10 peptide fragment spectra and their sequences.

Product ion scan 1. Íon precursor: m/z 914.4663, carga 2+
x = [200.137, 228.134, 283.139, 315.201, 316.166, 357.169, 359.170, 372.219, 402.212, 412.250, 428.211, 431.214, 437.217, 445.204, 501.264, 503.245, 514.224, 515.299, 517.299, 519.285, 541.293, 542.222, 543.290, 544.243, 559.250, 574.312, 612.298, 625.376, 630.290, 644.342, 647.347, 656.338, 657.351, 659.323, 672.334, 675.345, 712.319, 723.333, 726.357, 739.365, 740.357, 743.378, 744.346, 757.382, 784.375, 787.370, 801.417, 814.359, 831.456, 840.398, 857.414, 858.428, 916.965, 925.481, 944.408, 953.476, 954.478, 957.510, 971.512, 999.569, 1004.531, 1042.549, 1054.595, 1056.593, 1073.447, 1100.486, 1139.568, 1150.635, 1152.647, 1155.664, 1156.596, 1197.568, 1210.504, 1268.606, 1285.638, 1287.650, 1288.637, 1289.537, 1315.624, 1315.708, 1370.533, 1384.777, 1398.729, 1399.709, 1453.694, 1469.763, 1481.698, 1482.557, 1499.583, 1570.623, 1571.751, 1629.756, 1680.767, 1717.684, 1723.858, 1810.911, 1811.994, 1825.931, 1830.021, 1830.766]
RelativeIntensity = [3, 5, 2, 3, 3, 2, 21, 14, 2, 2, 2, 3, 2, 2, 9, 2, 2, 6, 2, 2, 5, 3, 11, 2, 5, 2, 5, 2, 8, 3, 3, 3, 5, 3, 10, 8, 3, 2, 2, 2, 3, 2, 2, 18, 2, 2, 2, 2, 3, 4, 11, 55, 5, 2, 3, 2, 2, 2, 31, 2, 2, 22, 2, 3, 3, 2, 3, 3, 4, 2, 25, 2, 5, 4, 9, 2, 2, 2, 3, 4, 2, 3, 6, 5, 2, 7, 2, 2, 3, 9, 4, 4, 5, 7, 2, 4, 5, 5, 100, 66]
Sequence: NIMALENAITQQEGPAK, probability 99%
Modified residues: none | Elemental formula: C77H130N22O27S | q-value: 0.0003 | Protein match: Tektin-1 (Tekt1, Q9DAJ2)
Fragment matches: 315.20 y3 | 372.22 y4 | 501.26 y5 | 757.38 y7 | 858.43 y8 | 971.51 y9 | 1042.55 y10 | 1156.60 y11 | 1285.64 y12 | 1398.73 y13 | 1469.76 y14 | 228.13 b2 | 359.17 b3 | 543.29 b5 | 672.33 b6 | 857.41 b8 | 612.30 y6-17 | 739.37 y7-18 | 740.36 y7-17 | 954.48 y9-17 | 1139.57 y11-17 | 1268.61 y12-17 | 840.40 b8-17 | 953.48 b9-17 | 200.14 a2 | 515.30 a5 | 644.34 a6 | 316.17 int(IMA) | 428.21 int(ALEN)

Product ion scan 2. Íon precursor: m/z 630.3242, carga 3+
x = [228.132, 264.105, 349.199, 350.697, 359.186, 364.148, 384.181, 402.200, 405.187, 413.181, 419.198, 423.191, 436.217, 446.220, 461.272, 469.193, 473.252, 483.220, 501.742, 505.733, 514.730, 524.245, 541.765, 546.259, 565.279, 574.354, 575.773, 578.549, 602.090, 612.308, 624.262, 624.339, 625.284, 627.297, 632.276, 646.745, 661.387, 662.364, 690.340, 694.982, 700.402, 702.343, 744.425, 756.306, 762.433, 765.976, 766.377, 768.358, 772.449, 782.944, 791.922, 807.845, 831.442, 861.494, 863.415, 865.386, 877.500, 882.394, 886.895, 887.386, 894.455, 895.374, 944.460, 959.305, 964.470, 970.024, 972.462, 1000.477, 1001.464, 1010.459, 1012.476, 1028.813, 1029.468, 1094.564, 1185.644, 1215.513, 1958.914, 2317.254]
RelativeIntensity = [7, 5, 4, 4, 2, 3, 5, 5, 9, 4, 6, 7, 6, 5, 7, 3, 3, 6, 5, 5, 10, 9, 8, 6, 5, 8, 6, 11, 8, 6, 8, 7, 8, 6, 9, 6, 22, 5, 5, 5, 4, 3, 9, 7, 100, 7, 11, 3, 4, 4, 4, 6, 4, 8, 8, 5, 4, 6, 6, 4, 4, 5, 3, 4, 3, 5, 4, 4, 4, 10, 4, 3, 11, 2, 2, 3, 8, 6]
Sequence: EKHEIEDFVTSINSIK, probability 90%
Modified residues: none | Elemental formula: C83H133N21O29 | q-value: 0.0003 | Protein match: Dynein axonemal heavy chain 3 (Dnah3, Q8BW94)
Fragment matches: 461.27 y4 | 574.35 y5 | 661.39 y6 | 762.43 y7 | 861.49 y8 | 524.25 b4 | 766.38 b6 | 514.73 b8^2+ | 744.43 y7-18 | 1010.46 b8-18 | 505.73 b8-18^2+ | 863.42 b15-17^2+ | 402.20 int(SINS)

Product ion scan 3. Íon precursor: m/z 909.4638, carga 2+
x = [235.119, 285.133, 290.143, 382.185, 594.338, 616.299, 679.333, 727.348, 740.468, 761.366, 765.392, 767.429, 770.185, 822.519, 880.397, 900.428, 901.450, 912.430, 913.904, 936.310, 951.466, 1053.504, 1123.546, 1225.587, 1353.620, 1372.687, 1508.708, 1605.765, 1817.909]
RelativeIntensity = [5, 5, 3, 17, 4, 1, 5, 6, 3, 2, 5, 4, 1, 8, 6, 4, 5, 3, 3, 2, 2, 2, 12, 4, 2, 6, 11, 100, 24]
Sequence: VIPHFTATADAFKEDR, probability 90%
Modified residues: none | Elemental formula: C82H124N22O25 | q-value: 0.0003 | Protein match: Protein disulfide-isomerase A5 (Pdia5, Q921X9)
Fragment matches: 290.14 y2 | 765.39 y6 | 951.47 y8 | 1123.55 y10 | 1508.71 y13 | 1605.77 y14 | 594.34 b5 | 1353.62 y12-18 | 1817.91 p | 235.12 int(PH) | 285.13 int(HF) | 382.19 int(PHF)

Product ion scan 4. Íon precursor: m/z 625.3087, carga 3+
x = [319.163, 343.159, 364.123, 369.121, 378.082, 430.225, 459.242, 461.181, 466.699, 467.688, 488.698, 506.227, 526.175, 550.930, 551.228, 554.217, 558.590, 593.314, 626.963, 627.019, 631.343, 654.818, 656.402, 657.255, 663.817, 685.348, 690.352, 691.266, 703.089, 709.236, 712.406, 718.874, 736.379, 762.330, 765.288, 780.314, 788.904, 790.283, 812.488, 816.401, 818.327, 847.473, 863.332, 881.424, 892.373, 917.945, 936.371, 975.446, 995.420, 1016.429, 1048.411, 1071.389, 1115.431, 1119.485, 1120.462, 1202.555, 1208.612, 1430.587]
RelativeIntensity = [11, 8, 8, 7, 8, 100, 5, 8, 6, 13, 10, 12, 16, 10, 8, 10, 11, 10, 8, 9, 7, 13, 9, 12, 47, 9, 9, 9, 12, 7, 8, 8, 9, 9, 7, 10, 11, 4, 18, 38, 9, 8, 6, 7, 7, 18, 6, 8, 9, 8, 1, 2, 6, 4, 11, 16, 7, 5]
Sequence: IEC[Carbamidomethyl]GC[Carbamidomethyl]KDAQGVLIPADK, probability 90%
Modified residues: carbamidomethylation on C3 and carbamidomethylation on C5 | Elemental formula: C78H132N22O27S2 | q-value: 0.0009
Fragment matches: 430.23 y4 | 656.40 y6 | 812.49 y8 | 736.38 y14^2+ | 816.40 y15^2+ | 863.33 b7 | 467.69 b8^2+ | 551.23 b10-18^2+ | 461.18 int(GC[Carbamidomethyl]KD)

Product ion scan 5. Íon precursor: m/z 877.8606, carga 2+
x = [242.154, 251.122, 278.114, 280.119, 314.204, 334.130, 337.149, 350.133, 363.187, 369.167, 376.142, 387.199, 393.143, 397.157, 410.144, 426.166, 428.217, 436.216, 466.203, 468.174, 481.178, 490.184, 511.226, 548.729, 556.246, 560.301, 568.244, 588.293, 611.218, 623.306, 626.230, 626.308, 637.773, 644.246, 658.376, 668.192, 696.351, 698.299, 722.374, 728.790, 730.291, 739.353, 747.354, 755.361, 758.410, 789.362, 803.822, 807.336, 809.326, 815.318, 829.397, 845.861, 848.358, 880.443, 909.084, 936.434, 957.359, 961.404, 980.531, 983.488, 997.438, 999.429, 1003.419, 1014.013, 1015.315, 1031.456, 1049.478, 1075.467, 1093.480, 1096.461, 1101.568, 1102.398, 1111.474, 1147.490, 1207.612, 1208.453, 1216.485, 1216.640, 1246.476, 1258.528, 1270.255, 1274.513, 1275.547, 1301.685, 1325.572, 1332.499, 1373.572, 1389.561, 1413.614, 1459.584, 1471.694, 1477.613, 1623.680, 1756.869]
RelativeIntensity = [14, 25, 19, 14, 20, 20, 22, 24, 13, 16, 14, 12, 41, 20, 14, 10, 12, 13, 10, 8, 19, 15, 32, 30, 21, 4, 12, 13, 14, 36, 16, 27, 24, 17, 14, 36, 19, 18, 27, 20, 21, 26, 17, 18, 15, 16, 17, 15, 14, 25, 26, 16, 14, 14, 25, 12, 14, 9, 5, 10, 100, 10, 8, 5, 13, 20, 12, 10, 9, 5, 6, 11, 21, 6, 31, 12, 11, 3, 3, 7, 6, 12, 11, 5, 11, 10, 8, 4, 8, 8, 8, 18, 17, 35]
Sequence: MFSDYNC[Carbamidomethyl]DVLM[Oxidation]TDK, probability 99%
Modified residues: carbamidomethylation on C7 and oxidation on M11 | Elemental formula: C73H111N17O27S3 | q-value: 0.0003
Fragment matches: 363.19 y3 | 623.31 y5 | 722.37 y6 | 997.44 y8 | 1111.47 y9 | 556.25 y9^2+ | 637.77 y10^2+ | 1389.56 y11 | 1623.68 y13 | 481.18 b4 | 644.25 b5 | 658.38 y6-64 | 1093.48 y9-18 | 1325.57 y11-64 | 1459.58 y12-17 | 730.29 y12-17^2+ | 803.82 y13-17^2+ | 626.23 b5-18 | 1015.32 b8-18 | 251.12 a2 | 845.86 p-64^2+ | 350.13 int(FSD) | 393.14 int(DYN)

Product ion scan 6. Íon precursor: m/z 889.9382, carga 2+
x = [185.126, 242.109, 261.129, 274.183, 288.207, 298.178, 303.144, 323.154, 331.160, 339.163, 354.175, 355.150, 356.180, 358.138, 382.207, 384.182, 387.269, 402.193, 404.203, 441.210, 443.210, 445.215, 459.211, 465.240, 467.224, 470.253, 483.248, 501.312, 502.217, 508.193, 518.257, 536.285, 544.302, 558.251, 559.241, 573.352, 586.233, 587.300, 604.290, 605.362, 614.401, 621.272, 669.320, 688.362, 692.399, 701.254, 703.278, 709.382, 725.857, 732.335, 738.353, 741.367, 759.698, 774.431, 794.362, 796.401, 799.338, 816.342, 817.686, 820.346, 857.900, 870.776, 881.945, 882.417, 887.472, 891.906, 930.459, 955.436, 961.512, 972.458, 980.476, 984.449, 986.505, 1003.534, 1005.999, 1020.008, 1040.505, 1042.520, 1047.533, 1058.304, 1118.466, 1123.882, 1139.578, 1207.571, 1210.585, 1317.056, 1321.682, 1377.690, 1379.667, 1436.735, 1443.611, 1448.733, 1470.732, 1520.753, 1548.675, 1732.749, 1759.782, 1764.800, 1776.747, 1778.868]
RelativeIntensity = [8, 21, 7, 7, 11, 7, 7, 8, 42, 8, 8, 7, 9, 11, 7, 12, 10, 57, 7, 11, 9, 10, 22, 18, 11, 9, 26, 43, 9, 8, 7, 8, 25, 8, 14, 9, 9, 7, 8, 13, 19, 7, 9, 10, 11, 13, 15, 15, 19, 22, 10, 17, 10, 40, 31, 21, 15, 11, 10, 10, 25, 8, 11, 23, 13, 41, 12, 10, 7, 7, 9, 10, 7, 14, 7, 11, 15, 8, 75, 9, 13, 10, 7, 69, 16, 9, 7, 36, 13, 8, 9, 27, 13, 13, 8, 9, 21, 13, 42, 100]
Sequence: STAAAGLC[Carbamidomethyl]SWC[Carbamidomethyl]INIVR, probability 99%
Modified residues: carbamidomethylation on C8 and carbamidomethylation on C11 | Elemental formula: C75H123N23O23S2 | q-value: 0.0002 | Protein match: Dynein axonemal heavy chain 17 (Dnah17, Q69Z23)
Fragment matches: 274.18 y2 | 387.27 y3 | 501.31 y4 | 614.40 y5 | 774.43 y6 | 1047.53 y8 | 1207.57 y9 | 604.29 y9^2+ | 1377.69 y11 | 1448.73 y12 | 331.16 b4 | 402.19 b5 | 732.34 b8 | 242.11 b3-18 | 384.18 b5-18 | 441.21 b6-18 | 1778.87 p

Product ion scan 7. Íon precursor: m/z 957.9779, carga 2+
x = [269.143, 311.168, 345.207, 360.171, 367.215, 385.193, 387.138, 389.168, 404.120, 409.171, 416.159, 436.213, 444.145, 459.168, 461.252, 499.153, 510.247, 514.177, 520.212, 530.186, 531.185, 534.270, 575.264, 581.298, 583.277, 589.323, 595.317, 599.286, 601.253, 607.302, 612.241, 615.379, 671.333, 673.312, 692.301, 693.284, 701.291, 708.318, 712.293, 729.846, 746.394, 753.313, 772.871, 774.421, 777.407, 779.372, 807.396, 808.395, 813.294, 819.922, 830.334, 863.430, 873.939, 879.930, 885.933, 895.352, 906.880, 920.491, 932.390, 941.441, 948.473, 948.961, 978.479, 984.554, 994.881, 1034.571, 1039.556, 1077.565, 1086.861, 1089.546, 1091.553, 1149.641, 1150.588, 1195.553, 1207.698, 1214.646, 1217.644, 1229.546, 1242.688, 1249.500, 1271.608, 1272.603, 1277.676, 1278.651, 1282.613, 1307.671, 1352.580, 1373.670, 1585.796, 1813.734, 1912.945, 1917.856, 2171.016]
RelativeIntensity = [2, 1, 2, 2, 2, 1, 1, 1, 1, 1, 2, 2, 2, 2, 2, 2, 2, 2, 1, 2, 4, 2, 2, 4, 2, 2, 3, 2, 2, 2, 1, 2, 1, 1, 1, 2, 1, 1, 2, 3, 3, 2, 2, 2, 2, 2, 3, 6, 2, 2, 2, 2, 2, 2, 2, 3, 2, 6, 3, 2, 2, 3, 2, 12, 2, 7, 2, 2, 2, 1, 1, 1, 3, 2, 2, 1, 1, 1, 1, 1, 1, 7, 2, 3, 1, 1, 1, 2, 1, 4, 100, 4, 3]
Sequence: SGPC[Carbamidomethyl]EVAETPLPLSMAGAK, probability 90%
Modified residues: carbamidomethylation on C4 | Elemental formula: C81H135N21O28S2 | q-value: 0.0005 | Protein match: Remodeling and spacing factor 1 (Rsf1, E9PWW9)
Fragment matches: 774.42 y8 | 984.55 y10 | 1214.65 y12 | 885.93 y17^2+ | 531.19 b5 | 701.29 b7 | 830.33 b8 | 612.24 b6-18 | 948.96 p-18^2+

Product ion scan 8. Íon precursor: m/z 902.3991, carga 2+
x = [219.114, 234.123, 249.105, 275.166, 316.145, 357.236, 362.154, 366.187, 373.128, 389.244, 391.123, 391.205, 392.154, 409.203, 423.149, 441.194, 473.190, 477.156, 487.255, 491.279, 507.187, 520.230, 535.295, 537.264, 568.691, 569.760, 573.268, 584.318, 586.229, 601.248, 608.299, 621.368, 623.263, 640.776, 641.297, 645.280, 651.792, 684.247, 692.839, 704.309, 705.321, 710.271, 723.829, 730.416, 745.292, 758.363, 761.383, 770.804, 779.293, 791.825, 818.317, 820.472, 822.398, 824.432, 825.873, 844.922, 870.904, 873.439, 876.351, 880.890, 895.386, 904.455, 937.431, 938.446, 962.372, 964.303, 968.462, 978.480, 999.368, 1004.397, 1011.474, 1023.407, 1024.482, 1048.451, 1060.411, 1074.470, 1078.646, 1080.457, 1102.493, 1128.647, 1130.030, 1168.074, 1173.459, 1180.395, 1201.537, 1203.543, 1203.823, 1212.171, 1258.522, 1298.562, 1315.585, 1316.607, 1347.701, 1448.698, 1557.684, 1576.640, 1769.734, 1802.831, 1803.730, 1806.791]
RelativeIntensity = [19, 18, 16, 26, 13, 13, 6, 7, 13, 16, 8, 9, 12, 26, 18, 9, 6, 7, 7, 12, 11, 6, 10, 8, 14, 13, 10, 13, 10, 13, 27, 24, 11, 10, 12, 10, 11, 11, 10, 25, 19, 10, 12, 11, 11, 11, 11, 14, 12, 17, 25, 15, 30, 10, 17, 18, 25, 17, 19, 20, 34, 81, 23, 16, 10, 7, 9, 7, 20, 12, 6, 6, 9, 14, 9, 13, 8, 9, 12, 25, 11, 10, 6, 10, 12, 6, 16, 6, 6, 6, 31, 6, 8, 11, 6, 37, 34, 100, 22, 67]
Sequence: M[Oxidation]VNQNTYDDVAQDFK, probability 99%
Modified residues: oxidation on M1 | Elemental formula: C76H114N20O29S | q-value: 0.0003 | Protein match: Dynein axonemal intermediate chain 1 (Dnai1, Q8C0M8)
Fragment matches: 409.20 y3 | 537.26 y4 | 608.30 y5 | 822.40 y7 | 937.43 y8 | 1201.54 y10 | 1315.59 y11 | 1557.68 y13 | 704.31 b6 | 391.21 y3-18 | 520.23 y4-17 | 1298.56 y11-17 | 586.23 b5-17 | 219.11 a2

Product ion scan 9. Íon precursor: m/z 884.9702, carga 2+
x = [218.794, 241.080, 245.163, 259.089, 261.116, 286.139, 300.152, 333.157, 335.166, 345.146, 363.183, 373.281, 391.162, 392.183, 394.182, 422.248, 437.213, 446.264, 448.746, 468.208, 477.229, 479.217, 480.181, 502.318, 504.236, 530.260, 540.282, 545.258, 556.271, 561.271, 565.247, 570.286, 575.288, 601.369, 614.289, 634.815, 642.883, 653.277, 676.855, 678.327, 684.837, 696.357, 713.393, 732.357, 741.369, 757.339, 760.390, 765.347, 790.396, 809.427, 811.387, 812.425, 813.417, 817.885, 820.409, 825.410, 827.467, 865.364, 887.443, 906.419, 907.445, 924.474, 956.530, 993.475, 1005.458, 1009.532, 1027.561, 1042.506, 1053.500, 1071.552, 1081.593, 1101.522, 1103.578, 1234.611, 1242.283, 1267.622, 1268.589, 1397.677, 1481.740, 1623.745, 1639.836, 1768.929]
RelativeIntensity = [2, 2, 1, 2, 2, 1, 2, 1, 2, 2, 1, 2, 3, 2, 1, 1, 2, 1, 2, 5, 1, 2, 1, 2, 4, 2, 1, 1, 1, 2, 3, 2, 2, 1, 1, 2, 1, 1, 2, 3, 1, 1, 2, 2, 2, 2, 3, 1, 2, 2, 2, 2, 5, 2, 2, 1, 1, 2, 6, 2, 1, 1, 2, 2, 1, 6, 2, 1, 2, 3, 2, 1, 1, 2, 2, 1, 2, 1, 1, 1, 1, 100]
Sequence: DIDVVRDPVEEELLK, probability 90%
Modified residues: none | Elemental formula: C77H129N19O28 | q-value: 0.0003 | Protein match: Tektin-2 (Tekt2, Q922G7)
Fragment matches: 373.28 y3 | 502.32 y4 | 956.53 y8 | 1071.55 y9 | 713.39 y12^2+ | 827.47 y14^2+ | 813.42 b7 | 1009.53 b9 | 1267.62 b11 | 561.27 b10-17^2+ | 1768.93 p

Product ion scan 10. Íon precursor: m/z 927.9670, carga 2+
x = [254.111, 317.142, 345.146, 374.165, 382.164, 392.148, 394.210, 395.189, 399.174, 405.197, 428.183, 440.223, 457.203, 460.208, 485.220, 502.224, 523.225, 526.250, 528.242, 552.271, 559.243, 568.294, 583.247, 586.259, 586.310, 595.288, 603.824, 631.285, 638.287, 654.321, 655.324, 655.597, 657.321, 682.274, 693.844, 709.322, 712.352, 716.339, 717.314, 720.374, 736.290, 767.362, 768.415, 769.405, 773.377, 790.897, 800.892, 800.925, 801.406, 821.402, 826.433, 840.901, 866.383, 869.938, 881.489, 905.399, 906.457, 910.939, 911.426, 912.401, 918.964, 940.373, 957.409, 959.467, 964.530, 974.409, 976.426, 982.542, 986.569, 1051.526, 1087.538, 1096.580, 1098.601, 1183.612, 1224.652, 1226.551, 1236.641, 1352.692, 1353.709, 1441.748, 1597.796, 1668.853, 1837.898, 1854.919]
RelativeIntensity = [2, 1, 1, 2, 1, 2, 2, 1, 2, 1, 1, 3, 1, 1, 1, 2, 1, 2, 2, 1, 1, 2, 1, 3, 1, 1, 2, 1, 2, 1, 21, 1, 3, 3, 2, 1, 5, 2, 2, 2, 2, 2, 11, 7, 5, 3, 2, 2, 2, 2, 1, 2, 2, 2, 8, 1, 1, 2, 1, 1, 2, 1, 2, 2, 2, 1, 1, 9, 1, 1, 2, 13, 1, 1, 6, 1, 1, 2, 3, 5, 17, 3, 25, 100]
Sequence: WASASQQNTLLSQQHR, probability 99%
Modified residues: none | Elemental formula: C78H123N27O26 | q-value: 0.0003 | Protein match: IQ domain-containing protein N (Iqcn, A0A1D5RMD1)
Fragment matches: 568.29 y4 | 655.32 y5 | 768.42 y6 | 881.49 y7 | 982.54 y8 | 1096.58 y9 | 1224.65 y10 | 1352.69 y11 | 720.37 y12^2+ | 1597.80 y14 | 1668.85 y15 | 631.29 b6 | 840.90 b15^2+ | 964.53 y8-18 | 603.82 y10-18^2+ | 790.90 y14-17^2+ | 485.22 b5-18 | 957.41 b9-17 | 918.96 p-18^2+ | 1854.92 p | 317.14 int(ASAS) | 374.17 int(SASQ)

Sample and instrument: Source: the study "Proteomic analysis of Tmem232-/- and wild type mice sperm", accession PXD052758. Source organism: Mus musculus. The sample was digested using trypsin. Spectra were acquired on timsTOF Pro. Where isotope peaks gave a fragment's charge, it was converted to its singly charged m/z.